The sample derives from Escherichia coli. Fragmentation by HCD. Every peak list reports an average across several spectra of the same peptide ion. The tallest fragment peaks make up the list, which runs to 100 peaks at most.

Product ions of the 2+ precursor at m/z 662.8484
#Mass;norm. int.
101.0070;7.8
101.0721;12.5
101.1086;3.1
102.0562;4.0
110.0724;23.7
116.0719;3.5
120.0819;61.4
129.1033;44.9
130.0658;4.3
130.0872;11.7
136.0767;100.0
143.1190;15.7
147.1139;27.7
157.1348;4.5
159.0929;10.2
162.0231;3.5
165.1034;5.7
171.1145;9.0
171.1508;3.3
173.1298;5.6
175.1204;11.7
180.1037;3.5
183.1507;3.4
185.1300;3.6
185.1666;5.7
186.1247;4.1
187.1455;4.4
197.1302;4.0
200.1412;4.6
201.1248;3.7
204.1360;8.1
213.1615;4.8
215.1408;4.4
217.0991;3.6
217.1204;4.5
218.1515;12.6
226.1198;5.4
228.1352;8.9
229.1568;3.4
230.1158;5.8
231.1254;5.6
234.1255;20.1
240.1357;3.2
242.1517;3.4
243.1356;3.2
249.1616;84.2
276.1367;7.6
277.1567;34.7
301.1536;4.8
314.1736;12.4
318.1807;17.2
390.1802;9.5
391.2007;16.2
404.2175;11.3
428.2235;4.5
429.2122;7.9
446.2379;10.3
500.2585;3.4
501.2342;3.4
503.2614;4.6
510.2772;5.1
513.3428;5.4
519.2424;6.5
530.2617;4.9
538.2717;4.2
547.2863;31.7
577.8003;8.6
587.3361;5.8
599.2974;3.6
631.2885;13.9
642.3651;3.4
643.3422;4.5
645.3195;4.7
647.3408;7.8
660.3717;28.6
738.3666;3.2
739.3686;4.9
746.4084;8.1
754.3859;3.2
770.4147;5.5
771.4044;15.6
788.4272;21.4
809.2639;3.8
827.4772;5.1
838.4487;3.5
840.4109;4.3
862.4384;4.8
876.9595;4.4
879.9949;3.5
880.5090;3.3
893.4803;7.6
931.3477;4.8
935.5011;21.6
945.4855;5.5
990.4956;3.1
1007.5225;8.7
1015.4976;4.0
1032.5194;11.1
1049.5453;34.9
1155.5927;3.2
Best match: GLFNFVKDAGEK, 0.99
Modifications: none; Chemical formula: C61H93N15O18; Calculated mass: 1323.6823 Da; Explained intensity: 28%; Source protein: Potassium binding protein Kbp (kbp, P0ADE6); Residues: 2-13; Species: Escherichia coli
Assignments: 101.1086: K immonium; 102.0562: E immonium; 120.0819: F immonium; 129.1033: y1-18; 130.0872: y1-17; 143.1190: a2; 147.1139: y1; 171.1145: b2; 318.1807: b3; 404.2175: y4; 501.2342: y5-18; 519.2424: y5; 577.8003: y10(2+); 647.3408: y6; 746.4084: y7; 893.4803: y8; 990.4956: y9-17; 1007.5225: y9; 1032.5194: b10-17; 1049.5453: b10